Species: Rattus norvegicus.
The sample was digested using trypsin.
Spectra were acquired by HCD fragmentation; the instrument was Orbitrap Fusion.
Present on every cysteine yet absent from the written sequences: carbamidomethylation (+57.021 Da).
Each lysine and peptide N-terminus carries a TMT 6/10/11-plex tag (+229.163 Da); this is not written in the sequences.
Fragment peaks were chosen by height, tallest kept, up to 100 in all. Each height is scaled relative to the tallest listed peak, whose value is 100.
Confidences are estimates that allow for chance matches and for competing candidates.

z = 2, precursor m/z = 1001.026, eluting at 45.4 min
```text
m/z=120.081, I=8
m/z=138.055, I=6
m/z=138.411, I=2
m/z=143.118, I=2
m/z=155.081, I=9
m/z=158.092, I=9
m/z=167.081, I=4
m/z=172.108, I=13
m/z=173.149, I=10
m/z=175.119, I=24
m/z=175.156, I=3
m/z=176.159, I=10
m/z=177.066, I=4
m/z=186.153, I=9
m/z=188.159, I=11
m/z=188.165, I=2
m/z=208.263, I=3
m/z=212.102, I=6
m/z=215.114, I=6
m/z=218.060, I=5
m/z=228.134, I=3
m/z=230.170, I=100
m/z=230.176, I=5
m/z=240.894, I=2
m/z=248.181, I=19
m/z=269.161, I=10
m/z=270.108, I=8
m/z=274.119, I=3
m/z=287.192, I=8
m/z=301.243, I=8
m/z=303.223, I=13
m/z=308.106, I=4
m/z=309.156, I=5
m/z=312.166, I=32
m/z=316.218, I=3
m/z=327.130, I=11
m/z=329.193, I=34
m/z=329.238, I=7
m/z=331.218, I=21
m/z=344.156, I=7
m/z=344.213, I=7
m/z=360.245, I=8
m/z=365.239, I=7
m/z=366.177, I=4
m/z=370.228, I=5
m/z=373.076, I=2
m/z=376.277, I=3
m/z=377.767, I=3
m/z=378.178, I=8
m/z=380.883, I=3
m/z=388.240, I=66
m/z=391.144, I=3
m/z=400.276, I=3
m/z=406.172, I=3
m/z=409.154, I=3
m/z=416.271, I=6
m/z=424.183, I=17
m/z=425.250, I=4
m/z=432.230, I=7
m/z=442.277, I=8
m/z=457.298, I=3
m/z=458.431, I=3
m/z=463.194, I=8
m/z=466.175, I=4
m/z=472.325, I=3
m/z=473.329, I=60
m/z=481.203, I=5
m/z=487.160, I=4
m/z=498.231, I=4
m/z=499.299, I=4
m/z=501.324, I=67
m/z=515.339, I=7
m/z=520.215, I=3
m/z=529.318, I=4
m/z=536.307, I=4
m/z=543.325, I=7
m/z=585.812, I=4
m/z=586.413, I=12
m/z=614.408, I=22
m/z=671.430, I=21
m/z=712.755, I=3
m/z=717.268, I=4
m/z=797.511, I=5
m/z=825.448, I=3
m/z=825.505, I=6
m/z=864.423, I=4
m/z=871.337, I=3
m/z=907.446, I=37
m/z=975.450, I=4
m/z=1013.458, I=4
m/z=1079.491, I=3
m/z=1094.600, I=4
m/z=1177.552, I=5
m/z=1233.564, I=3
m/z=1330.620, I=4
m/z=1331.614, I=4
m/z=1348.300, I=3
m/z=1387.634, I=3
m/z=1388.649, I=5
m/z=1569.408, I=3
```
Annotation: 175.119 = y1 | 329.193 = y3 | 442.277 = y4 | 543.325 = y5 | 907.446 = y8 | 1079.491 = y10 | 1233.564 = y12 | 1330.620 = y13 | 1387.634 = y14 | 331.218 = b1 | 388.240 = b2 | 501.324 = b3 | 614.408 = b4 | 671.430 = b5 | 825.505 = b7 | 1094.600 = b10 | 158.092 = y1-NH3 | 215.114 = y2-NH3 | 312.166 = y3-NH3 | 425.250 = y4-NH3 | 370.228 = b2-H2O | 303.223 = a1 | 360.245 = a2 | 473.329 = a3 | 586.413 = a4 | 797.511 = a7 | 155.081 = internal GP | 212.102 = internal GPG | 218.060 = internal GC | 270.108 = internal PGD | 308.106 = internal CF | 309.156 = internal GPGP | 327.130 = internal GPGD | 391.144 = internal CFT-H2O | 409.154 = internal CFT | 424.183 = internal PGPGD | 466.175 = internal GCFT | 481.203 = internal PGPGDG | 487.160 = internal PGDGC | 120.081 = immonium F | 230.170 = intact tag | 1331.614 = y13 isotope
Best match: TGLLGPGPGDGCFTLPGR (99%)
Modified residues: only the fixed ones; Matched intensity: 70%; Cleavages seen: 13 of 17; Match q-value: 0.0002; Stretches of unproven order: G9-D10, G11-F13, P16-G17